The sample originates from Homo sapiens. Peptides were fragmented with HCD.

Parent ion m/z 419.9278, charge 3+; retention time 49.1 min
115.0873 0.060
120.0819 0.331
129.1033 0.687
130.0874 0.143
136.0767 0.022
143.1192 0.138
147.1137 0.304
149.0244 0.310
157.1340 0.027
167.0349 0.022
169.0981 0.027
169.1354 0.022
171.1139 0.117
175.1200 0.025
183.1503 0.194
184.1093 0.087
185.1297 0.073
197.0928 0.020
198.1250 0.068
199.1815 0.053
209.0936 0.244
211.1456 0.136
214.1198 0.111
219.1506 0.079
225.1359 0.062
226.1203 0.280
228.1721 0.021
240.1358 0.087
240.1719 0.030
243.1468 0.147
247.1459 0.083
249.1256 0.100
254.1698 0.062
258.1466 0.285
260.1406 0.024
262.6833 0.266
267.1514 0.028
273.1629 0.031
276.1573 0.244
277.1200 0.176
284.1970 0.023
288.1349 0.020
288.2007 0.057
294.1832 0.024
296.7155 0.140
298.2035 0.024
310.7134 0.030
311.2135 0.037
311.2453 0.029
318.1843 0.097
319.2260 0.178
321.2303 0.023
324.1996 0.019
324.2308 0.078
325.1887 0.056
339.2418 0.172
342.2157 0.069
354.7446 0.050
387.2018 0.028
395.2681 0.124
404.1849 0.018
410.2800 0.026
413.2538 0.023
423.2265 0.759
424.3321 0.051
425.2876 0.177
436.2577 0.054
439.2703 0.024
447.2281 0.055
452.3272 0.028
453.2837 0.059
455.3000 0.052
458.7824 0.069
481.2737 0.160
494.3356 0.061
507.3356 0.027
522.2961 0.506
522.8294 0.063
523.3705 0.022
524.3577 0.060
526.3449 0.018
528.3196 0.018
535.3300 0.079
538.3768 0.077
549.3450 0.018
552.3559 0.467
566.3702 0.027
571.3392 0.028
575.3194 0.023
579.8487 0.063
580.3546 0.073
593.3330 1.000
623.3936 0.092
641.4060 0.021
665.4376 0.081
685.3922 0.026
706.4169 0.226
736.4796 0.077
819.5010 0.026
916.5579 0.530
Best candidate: VNKPIIAVFEK (99%)
PTMs: none | Precursor mass error: +9.8 ppm | Cleavages seen: 10 of 10 | Protein: Dedicator of cytokinesis protein 10 (DOCK10, Q96BY6) | Protein positions: 1832-1842 | Precursor neutral mass: 1256.762 Da | Residues the ladder does not order: none
Annotation:
y1 +K	147.11
y2 +E	276.16
y3 +F	423.23
y4 +V	522.30
y5 +A	593.33
y6 +I	706.42
y7 +I	819.50
y8 +P	916.56
y8(2+)	458.78
y9(2+) +K	522.83
y10(2+) +N	579.85
b2 +VN	214.12
b3 +K	342.22
b4 +P	439.27
b5 +I	552.36
b6 +I	665.44
b7 +A	736.48
y1-H2O	129.10
y1-NH3	130.09
y2-H2O	258.15
y5-H2O	575.32
y10-NH3(2+)	571.34
b2-NH3	197.09
b3-NH3	325.19
b5-NH3	535.33
a5	524.36
int. AV-CO	143.12
int. IA-CO	157.13
int. AV	171.11
int. PI-CO	183.15
int. IA	185.13
int. PI	211.15
int. VF-CO	219.15
int. NK	243.15
int. VF	247.15
int. FE-CO	249.13
int. FE	277.12
int. IAV	284.20
int. AVF	318.18
int. PII	324.23
int. KPI	339.24
int. PIIA	395.27
int. AVFE	447.23
int. KPII	452.33
int. NKPI	453.28
int. PIIAV	494.34
int. PIIAVF	641.41
immonium F	120.08
y10(2+) iso1	580.35